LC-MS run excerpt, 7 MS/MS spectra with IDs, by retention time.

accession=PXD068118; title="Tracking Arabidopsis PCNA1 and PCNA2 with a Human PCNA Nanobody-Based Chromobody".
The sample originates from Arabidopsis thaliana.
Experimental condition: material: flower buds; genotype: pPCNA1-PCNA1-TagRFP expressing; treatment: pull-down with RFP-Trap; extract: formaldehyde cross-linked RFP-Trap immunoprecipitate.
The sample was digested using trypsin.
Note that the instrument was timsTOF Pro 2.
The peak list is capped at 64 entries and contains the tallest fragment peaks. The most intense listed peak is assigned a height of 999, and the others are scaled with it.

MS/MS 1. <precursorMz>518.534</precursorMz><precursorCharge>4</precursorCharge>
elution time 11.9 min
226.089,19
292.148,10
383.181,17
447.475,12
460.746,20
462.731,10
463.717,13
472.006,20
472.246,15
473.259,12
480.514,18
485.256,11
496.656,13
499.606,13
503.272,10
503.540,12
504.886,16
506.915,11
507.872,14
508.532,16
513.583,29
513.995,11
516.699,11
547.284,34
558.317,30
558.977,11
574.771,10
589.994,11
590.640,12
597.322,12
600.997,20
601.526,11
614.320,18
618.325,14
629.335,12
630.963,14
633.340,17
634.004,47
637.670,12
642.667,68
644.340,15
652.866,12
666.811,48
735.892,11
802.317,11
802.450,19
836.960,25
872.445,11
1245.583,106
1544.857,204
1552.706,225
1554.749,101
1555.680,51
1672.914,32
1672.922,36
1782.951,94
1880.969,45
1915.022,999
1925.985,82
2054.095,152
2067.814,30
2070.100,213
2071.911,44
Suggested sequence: GVNQQPPRPKPEPVDREK (0.90)
Formula: C89H147N29O28; Theoretical neutral mass: 2070.0970 Da; Neutral mass: 2070.107 Da
Ion assignments:
226.089,19 <?>
292.148,10 <?>
383.181,17 <?>
447.475,12 <?>
460.746,20 <?>
462.731,10 <?>
463.717,13 <?>
472.006,20 <?>
472.246,15 <?>
473.259,12 <?>
480.514,18 <?>
485.256,11 <y8++>
496.656,13 <?>
499.606,13 <?>
503.272,10 <?>
503.540,12 <?>
504.886,16 <?>
506.915,11 <?>
507.872,14 <?>
508.532,16 <?>
513.583,29 <?>
513.995,11 <?>
516.699,11 <?>
547.284,34 <y4>
558.317,30 <y14+++>
558.977,11 <?>
574.771,10 <?>
589.994,11 <?>
590.640,12 <?>
597.322,12 <?>
600.997,20 <y15+++>
601.526,11 <?>
614.320,18 <?>
618.325,14 <?>
629.335,12 <?>
630.963,14 <?>
633.340,17 <?>
634.004,47 <?>
637.670,12 <?>
642.667,68 <?>
644.340,15 <?>
652.866,12 <?>
666.811,48 <?>
735.892,11 <?>
802.317,11 <?>
802.450,19 <?>
836.960,25 <y14++>
872.445,11 <y7>
1245.583,106 <?>
1544.857,204 <y13>
1552.706,225 <?>
1554.749,101 <?>
1555.680,51 <?>
1672.914,32 <y14>
1672.922,36 <?>
1782.951,94 <y15-H2O>
1880.969,45 <?>
1915.022,999 <y16>
1925.985,82 <?>
2054.095,152 <?>
2067.814,30 <?>
2070.100,213 <?>
2071.911,44 <?>

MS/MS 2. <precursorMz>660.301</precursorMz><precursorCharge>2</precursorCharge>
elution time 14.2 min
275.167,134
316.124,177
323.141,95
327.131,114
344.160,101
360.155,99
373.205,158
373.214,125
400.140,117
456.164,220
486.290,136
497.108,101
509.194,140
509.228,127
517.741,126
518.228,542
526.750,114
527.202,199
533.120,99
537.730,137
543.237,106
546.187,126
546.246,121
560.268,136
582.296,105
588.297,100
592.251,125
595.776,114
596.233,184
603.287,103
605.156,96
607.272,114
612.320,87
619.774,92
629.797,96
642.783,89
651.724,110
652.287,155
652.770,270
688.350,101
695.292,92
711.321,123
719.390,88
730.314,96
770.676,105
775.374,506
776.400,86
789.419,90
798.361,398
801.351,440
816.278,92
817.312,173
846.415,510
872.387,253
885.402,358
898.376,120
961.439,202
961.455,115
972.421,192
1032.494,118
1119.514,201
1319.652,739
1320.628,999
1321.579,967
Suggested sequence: EASADASSDLPEK (0.99)
Formula: C53H86N14O25; Theoretical neutral mass: 1318.5889 Da; Neutral mass: 1318.587 Da
Ion assignments:
275.167,134 <?>
316.124,177 <?>
323.141,95 <?>
327.131,114 <?>
344.160,101 <?>
360.155,99 <?>
373.205,158 <y3>
373.214,125 <?>
400.140,117 <?>
456.164,220 <b5-H2O>
486.290,136 <y4>
497.108,101 <?>
509.194,140 <?>
509.228,127 <?>
517.741,126 <?>
518.228,542 <?>
526.750,114 <?>
527.202,199 <b6-H2O>
533.120,99 <?>
537.730,137 <?>
543.237,106 <?>
546.187,126 <?>
546.246,121 <?>
560.268,136 <y11++>
582.296,105 <?>
588.297,100 <?>
592.251,125 <?>
595.776,114 <y12++>
596.233,184 <?>
603.287,103 <?>
605.156,96 <?>
607.272,114 <?>
612.320,87 <?>
619.774,92 <?>
629.797,96 <?>
642.783,89 <?>
651.724,110 <?>
652.287,155 <?>
652.770,270 <?>
688.350,101 <y6>
695.292,92 <?>
711.321,123 <?>
719.390,88 <?>
730.314,96 <?>
770.676,105 <?>
775.374,506 <y7>
776.400,86 <?>
789.419,90 <?>
798.361,398 <?>
801.351,440 <?>
816.278,92 <?>
817.312,173 <?>
846.415,510 <y8>
872.387,253 <?>
885.402,358 <?>
898.376,120 <?>
961.439,202 <?>
961.455,115 <y9>
972.421,192 <?>
1032.494,118 <y10>
1119.514,201 <y11>
1319.652,739 <?>
1320.628,999 <?>
1321.579,967 <?>

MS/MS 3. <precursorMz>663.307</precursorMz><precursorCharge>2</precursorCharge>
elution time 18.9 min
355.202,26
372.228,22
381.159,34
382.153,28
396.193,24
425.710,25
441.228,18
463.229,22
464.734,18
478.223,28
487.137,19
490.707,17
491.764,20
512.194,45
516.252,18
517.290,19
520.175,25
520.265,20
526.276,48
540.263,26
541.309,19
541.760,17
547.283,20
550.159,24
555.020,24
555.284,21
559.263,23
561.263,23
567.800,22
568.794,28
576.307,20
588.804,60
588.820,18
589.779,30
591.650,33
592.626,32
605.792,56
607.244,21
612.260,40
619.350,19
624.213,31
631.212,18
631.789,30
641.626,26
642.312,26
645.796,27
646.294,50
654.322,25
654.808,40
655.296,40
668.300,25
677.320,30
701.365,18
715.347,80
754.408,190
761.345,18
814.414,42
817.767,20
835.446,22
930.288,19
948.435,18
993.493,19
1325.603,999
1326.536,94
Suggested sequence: DAGHMVPMDQPK (0.90)
Formula: C55H88N16O18S2; Theoretical neutral mass: 1324.5904 Da; Neutral mass: 1324.599 Da
Ion assignments:
355.202,26 <y3-NH3>
372.228,22 <y3>
381.159,34 <b4>
382.153,28 <?>
396.193,24 <?>
425.710,25 <?>
441.228,18 <?>
463.229,22 <?>
464.734,18 <?>
478.223,28 <?>
487.137,19 <?>
490.707,17 <?>
491.764,20 <?>
512.194,45 <b5>
516.252,18 <?>
517.290,19 <?>
520.175,25 <?>
520.265,20 <?>
526.276,48 <?>
540.263,26 <?>
541.309,19 <?>
541.760,17 <y9++>
547.283,20 <?>
550.159,24 <?>
555.020,24 <?>
555.284,21 <?>
559.263,23 <?>
561.263,23 <y10-H2O++>
567.800,22 <?>
568.794,28 <?>
576.307,20 <?>
588.804,60 <?>
588.820,18 <?>
589.779,30 <?>
591.650,33 <?>
592.626,32 <?>
605.792,56 <y11++>
607.244,21 <?>
612.260,40 <?>
619.350,19 <?>
624.213,31 <?>
631.212,18 <?>
631.789,30 <?>
641.626,26 <?>
642.312,26 <?>
645.796,27 <?>
646.294,50 <?>
654.322,25 <?>
654.808,40 <?>
655.296,40 <?>
668.300,25 <?>
677.320,30 <?>
701.365,18 <?>
715.347,80 <y6>
754.408,190 <?>
761.345,18 <?>
814.414,42 <y7>
817.767,20 <?>
835.446,22 <?>
930.288,19 <?>
948.435,18 <?>
993.493,19 <?>
1325.603,999 <p>
1326.536,94 <?>

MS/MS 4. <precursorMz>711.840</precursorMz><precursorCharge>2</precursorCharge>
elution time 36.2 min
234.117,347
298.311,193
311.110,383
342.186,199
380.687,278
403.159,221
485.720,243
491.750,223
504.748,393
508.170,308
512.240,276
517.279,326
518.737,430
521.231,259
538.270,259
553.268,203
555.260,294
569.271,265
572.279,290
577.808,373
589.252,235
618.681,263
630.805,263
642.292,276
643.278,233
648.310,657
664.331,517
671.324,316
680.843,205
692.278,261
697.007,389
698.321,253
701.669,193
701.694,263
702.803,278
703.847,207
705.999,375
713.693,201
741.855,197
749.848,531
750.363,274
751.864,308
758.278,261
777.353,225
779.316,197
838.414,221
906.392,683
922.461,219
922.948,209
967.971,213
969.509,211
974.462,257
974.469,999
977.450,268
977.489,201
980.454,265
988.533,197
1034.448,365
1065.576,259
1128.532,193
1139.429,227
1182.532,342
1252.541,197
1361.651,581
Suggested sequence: VAAFQEEMENVR (0.90)
Formula: C60H95N17O21S; Theoretical neutral mass: 1421.6609 Da; Neutral mass: 1421.665 Da
Ion assignments:
234.117,347 <?>
298.311,193 <?>
311.110,383 <?>
342.186,199 <?>
380.687,278 <?>
403.159,221 <?>
485.720,243 <?>
491.750,223 <?>
504.748,393 <?>
508.170,308 <?>
512.240,276 <?>
517.279,326 <b5>
518.737,430 <?>
521.231,259 <?>
538.270,259 <?>
553.268,203 <?>
555.260,294 <?>
569.271,265 <?>
572.279,290 <?>
577.808,373 <?>
589.252,235 <?>
618.681,263 <?>
630.805,263 <?>
642.292,276 <?>
643.278,233 <?>
648.310,657 <y5>
664.331,517 <?>
671.324,316 <?>
680.843,205 <?>
692.278,261 <?>
697.007,389 <?>
698.321,253 <?>
701.669,193 <?>
701.694,263 <?>
702.803,278 <?>
703.847,207 <?>
705.999,375 <?>
713.693,201 <?>
741.855,197 <?>
749.848,531 <?>
750.363,274 <?>
751.864,308 <?>
758.278,261 <?>
777.353,225 <y6>
779.316,197 <?>
838.414,221 <?>
906.392,683 <b8>
922.461,219 <?>
922.948,209 <?>
967.971,213 <?>
969.509,211 <?>
974.462,257 <?>
974.469,999 <?>
977.450,268 <?>
977.489,201 <?>
980.454,265 <?>
988.533,197 <?>
1034.448,365 <y8>
1065.576,259 <?>
1128.532,193 <?>
1139.429,227 <?>
1182.532,342 <?>
1252.541,197 <y10>
1361.651,581 <?>

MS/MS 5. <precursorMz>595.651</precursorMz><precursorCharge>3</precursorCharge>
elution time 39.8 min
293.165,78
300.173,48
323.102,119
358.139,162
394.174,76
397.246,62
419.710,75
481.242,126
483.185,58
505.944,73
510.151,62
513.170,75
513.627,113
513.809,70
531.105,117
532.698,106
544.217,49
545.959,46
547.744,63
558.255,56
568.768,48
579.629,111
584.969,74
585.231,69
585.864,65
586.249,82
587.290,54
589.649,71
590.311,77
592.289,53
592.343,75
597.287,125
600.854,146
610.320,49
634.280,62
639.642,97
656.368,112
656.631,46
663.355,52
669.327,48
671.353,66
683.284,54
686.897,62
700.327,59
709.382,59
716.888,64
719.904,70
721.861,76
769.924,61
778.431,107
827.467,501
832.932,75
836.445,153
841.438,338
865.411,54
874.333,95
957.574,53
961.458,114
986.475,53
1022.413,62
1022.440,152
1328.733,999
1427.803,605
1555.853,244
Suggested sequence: NDQVELMKPGATVNLR (0.90)
Formula: C75H129N23O25S; Theoretical neutral mass: 1783.9251 Da; Neutral mass: 1783.931 Da
Ion assignments:
293.165,78 <?>
300.173,48 <?>
323.102,119 <?>
358.139,162 <b3>
394.174,76 <?>
397.246,62 <?>
419.710,75 <?>
481.242,126 <?>
483.185,58 <?>
505.944,73 <?>
510.151,62 <?>
513.170,75 <?>
513.627,113 <?>
513.809,70 <?>
531.105,117 <?>
532.698,106 <?>
544.217,49 <?>
545.959,46 <?>
547.744,63 <?>
558.255,56 <?>
568.768,48 <?>
579.629,111 <?>
584.969,74 <?>
585.231,69 <?>
585.864,65 <?>
586.249,82 <b5>
587.290,54 <?>
589.649,71 <p-H2O+++>
590.311,77 <?>
592.289,53 <b11++>
592.343,75 <?>
597.287,125 <?>
600.854,146 <?>
610.320,49 <?>
634.280,62 <?>
639.642,97 <?>
656.368,112 <y6-NH3>
656.631,46 <?>
663.355,52 <?>
669.327,48 <?>
671.353,66 <?>
683.284,54 <?>
686.897,62 <?>
700.327,59 <?>
709.382,59 <?>
716.888,64 <?>
719.904,70 <?>
721.861,76 <?>
769.924,61 <y14-NH3++>
778.431,107 <y14++>
827.467,501 <y8>
832.932,75 <?>
836.445,153 <?>
841.438,338 <?>
865.411,54 <?>
874.333,95 <?>
957.574,53 <?>
961.458,114 <?>
986.475,53 <?>
1022.413,62 <?>
1022.440,152 <?>
1328.733,999 <y12>
1427.803,605 <y13>
1555.853,244 <y14>

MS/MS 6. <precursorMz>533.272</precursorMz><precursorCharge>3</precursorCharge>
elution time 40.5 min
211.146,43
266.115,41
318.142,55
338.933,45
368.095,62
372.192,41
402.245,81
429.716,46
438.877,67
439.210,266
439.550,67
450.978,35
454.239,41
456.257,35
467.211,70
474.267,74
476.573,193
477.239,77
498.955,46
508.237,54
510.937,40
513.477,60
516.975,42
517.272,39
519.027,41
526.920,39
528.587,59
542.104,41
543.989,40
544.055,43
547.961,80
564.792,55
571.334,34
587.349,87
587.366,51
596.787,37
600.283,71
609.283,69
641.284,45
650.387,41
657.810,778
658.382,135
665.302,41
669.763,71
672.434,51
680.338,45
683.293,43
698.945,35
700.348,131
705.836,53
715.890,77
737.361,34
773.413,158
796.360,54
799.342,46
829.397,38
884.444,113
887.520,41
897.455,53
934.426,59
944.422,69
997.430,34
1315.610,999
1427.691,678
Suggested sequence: GILPEGVHDYDLNR (0.90)
Formula: C70H108N20O23; Theoretical neutral mass: 1596.7896 Da; Neutral mass: 1596.794 Da
Ion assignments:
211.146,43 <?>
266.115,41 <?>
318.142,55 <?>
338.933,45 <?>
368.095,62 <?>
372.192,41 <?>
402.245,81 <y3>
429.716,46 <?>
438.877,67 <y11+++>
439.210,266 <?>
439.550,67 <?>
450.978,35 <?>
454.239,41 <?>
456.257,35 <?>
467.211,70 <?>
474.267,74 <?>
476.573,193 <y12+++>
477.239,77 <?>
498.955,46 <?>
508.237,54 <?>
510.937,40 <?>
513.477,60 <?>
516.975,42 <?>
517.272,39 <y4>
519.027,41 <?>
526.920,39 <?>
528.587,59 <?>
542.104,41 <?>
543.989,40 <?>
544.055,43 <?>
547.961,80 <?>
564.792,55 <?>
571.334,34 <?>
587.349,87 <?>
587.366,51 <?>
596.787,37 <?>
600.283,71 <y10-H2O++>
609.283,69 <y10++>
641.284,45 <?>
650.387,41 <?>
657.810,778 <y11++>
658.382,135 <?>
665.302,41 <?>
669.763,71 <?>
672.434,51 <?>
680.338,45 <y5>
683.293,43 <?>
698.945,35 <?>
700.348,131 <?>
705.836,53 <y12-NH3++>
715.890,77 <?>
737.361,34 <?>
773.413,158 <?>
796.360,54 <?>
799.342,46 <?>
829.397,38 <?>
884.444,113 <?>
887.520,41 <?>
897.455,53 <?>
934.426,59 <?>
944.422,69 <?>
997.430,34 <?>
1315.610,999 <?>
1427.691,678 <y12>

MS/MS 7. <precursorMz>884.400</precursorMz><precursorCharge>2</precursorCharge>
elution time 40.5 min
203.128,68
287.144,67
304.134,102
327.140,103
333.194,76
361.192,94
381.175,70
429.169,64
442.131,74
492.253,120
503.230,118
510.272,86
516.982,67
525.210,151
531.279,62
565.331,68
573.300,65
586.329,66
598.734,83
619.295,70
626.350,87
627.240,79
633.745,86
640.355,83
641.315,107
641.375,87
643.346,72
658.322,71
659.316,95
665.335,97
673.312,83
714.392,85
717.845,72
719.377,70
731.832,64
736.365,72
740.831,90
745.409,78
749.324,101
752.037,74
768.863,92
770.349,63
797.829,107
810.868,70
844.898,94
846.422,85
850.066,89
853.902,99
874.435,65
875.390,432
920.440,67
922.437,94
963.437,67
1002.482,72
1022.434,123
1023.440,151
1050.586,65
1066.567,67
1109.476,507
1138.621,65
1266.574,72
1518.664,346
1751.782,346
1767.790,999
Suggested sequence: MVGNTGVSYADYSFEK (0.90)
Formula: C78H114N18O27S; Theoretical neutral mass: 1766.7822 Da; Neutral mass: 1766.785 Da
Ion assignments:
203.128,68 <?>
287.144,67 <?>
304.134,102 <?>
327.140,103 <?>
333.194,76 <?>
361.192,94 <?>
381.175,70 <?>
429.169,64 <?>
442.131,74 <?>
492.253,120 <y4-H2O>
503.230,118 <b5>
510.272,86 <?>
516.982,67 <?>
525.210,151 <?>
531.279,62 <?>
565.331,68 <?>
573.300,65 <?>
586.329,66 <?>
598.734,83 <?>
619.295,70 <?>
626.350,87 <?>
627.240,79 <?>
633.745,86 <?>
640.355,83 <?>
641.315,107 <b7-H2O>
641.375,87 <?>
643.346,72 <?>
658.322,71 <?>
659.316,95 <b7>
665.335,97 <?>
673.312,83 <y5>
714.392,85 <?>
717.845,72 <?>
719.377,70 <?>
731.832,64 <y13-H2O++>
736.365,72 <?>
740.831,90 <y13++>
745.409,78 <?>
749.324,101 <?>
752.037,74 <?>
768.863,92 <?>
770.349,63 <y6-H2O>
797.829,107 <?>
810.868,70 <?>
844.898,94 <?>
846.422,85 <?>
850.066,89 <?>
853.902,99 <?>
874.435,65 <?>
875.390,432 <p-H2O++>
920.440,67 <?>
922.437,94 <?>
963.437,67 <b10-NH3>
1002.482,72 <?>
1022.434,123 <y8>
1023.440,151 <y8 isotope>
1050.586,65 <?>
1066.567,67 <?>
1109.476,507 <y9>
1138.621,65 <?>
1266.574,72 <?>
1518.664,346 <?>
1751.782,346 <?>
1767.790,999 <p>